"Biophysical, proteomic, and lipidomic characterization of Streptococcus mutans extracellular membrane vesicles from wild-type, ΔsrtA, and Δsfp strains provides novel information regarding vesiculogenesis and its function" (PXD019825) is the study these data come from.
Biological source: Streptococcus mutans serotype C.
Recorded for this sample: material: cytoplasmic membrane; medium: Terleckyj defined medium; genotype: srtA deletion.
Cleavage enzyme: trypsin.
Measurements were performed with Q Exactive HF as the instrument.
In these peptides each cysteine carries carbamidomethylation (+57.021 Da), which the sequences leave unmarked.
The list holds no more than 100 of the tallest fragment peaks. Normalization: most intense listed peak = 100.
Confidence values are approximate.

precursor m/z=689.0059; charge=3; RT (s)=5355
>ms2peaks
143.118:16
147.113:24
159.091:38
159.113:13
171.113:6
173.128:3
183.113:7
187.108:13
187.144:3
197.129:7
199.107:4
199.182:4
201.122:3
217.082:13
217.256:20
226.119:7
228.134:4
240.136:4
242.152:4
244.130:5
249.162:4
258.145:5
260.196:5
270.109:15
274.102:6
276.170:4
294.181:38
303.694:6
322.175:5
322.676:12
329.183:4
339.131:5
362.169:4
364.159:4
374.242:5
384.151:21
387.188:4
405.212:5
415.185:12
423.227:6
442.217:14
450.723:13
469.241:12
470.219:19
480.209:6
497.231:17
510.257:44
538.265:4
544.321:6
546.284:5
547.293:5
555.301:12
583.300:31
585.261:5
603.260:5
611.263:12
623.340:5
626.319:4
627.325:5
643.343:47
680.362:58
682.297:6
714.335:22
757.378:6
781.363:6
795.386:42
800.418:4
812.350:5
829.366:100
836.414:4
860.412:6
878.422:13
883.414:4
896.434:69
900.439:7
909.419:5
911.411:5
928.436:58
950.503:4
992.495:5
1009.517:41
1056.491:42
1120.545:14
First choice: FANHLMDVQLTDGISEFK
How sure: 99%
Lower-ranked matches: none
Mods: none; Chemical formula: C92H141N23O29S; Calculated mass: 2063.9986 Da; Error: -1.3 ppm; Backbone bonds with an ion: 14 of 17; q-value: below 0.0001; From protein: Glycosyltransferase family 2 protein (IGS65_007130, A0AAX1K167); Measured neutral mass: 2063.996 Da; Residues whose order the peaks leave open: F1-H4
Annotation: internal GI-CO = 143.118 | y1 = 147.113 | internal GI = 171.113 | internal IS-CO = 173.128 | internal IS-H2O = 183.113 | internal IS = 201.122 | internal TD = 217.082 | internal VQ = 228.134 | internal GIS-H2O = 240.136 | internal QL = 242.152 | internal GIS = 258.145 | internal TDG = 274.102 | y2-H2O = 276.170 | y2 = 294.181 | internal LTDG = 387.188 | y3-H2O = 405.212 | b7++ = 415.185 | y3 = 423.227 | a4 = 442.217 | b4 = 470.219 | y4 = 510.257 | a5 = 555.301 | b5 = 583.300 | y5 = 623.340 | y6 = 680.362 | b6 = 714.335 | y7 = 795.386 | b7-NH3 = 812.350 | b7 = 829.366 | y8-H2O = 878.422 | y8 = 896.434 | a8 = 900.439 | b8-NH3 = 911.411 | b8 = 928.436 | y9-NH3 = 992.495 | y9 = 1009.517 | b9 = 1056.491 | y10-NH3 = 1120.545